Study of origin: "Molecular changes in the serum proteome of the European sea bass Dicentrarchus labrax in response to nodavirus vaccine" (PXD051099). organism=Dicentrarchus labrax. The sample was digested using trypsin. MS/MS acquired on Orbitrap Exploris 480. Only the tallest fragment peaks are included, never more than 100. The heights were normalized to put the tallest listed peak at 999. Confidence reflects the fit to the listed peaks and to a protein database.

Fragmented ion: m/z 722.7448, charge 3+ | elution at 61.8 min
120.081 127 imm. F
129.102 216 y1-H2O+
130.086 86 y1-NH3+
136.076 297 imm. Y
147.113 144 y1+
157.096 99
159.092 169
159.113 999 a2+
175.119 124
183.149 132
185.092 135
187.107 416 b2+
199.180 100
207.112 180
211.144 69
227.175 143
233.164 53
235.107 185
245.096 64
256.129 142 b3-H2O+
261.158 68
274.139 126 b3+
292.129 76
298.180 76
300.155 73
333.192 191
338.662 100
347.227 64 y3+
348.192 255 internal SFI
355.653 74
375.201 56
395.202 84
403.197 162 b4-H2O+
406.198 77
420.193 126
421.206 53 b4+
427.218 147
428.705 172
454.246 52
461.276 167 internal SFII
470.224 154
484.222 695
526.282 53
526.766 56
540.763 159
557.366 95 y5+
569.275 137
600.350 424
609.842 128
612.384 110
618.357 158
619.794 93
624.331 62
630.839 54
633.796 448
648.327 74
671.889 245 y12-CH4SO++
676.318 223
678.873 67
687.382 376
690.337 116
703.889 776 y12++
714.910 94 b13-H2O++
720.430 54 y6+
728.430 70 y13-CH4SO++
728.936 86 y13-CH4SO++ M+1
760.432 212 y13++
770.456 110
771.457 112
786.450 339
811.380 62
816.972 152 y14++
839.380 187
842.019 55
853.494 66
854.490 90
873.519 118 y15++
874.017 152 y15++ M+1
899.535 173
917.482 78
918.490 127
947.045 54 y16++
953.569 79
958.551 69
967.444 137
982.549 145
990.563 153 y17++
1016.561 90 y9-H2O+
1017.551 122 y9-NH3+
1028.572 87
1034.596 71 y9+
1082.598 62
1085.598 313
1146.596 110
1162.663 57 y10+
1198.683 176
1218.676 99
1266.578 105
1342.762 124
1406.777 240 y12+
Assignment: SVSFIIIPM[+15.9949]KEGKYPITVK (99%)
PTMs: oxidation on M9; Chemical formula: C102H168N22O27S; Calculated monoisotopic mass: 2165.2170 Da; Mass error: -2.0 ppm; Share of listed intensity explained: 40%; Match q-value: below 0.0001; From protein: Complement C3 (LOC127354389, A0A8C4HN87); Position in protein: 879-897; Protein's organism: Dicentrarchus labrax; Neutral mass: 2165.213 Da; Order taken from the database: S1-V2, P8-M9, E11-K13, P15-I16, T17-V18